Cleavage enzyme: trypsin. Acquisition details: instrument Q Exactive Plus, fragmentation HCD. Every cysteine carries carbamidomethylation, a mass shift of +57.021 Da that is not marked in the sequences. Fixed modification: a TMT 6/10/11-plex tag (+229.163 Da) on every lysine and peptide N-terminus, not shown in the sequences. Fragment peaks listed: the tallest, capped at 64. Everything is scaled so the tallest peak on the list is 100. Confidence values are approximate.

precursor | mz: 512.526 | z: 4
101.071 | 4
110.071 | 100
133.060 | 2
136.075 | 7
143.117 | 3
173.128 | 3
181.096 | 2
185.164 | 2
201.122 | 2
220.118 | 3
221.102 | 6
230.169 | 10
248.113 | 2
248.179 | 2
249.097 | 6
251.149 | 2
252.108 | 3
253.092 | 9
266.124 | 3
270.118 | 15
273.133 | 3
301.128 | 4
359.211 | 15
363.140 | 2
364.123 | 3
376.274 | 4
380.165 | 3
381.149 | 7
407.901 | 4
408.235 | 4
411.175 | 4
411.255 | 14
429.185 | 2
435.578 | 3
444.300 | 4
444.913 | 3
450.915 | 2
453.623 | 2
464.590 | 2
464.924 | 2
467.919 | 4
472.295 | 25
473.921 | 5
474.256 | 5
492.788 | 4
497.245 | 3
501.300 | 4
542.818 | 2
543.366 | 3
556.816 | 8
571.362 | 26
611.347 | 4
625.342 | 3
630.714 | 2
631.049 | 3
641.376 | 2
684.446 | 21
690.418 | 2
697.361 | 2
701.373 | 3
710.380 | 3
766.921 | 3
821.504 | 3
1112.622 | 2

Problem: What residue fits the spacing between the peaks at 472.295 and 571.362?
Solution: A residue mass of 99.068, that of valine (V), matches the observed gap of 99.067.

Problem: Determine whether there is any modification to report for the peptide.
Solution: None to report.

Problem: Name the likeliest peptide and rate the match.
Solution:
1) ELVLHYQHTSLVQHN [confident]

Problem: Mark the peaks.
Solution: 133.060 is y1, 270.118 is y2, 497.245 is y4, 697.361 is y6, 359.211 is b1, 472.295 is b2, 571.362 is b3, 684.446 is b4, 821.504 is b5, 411.255 is b5(2+), 492.788 is b6(2+), 1112.622 is b7, 556.816 is b7(2+), 625.342 is b8(2+), 450.915 is b9(3+), 252.108 is y2-H2O, 253.092 is y2-NH3, 380.165 is y3-H2O, 381.149 is y3-NH3, 710.380 is b10-H2O(2+), 766.921 is b11-H2O(2+), 444.300 is a2, 543.366 is a3, 173.128 is int SL-CO, 201.122 is int SL, 251.149 is int LH, 266.124 is int QH, 273.133 is int HY-CO, 301.128 is int HY, 429.185 is int HYQ, 101.071 is Q immonium, 110.071 is H immonium, 136.075 is Y immonium, 230.169 is tag ion

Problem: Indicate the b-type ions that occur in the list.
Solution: b1, b2, b3, b4, b5, b6, b7, b8 and b9.

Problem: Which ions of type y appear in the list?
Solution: y1, y2, y4 and y6.

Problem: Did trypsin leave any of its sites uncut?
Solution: There are none.

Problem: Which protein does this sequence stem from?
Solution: Phosphatidylinositol 3-kinase regulatory subunit alpha (Pik3r1, P26450), residues 693 to 707.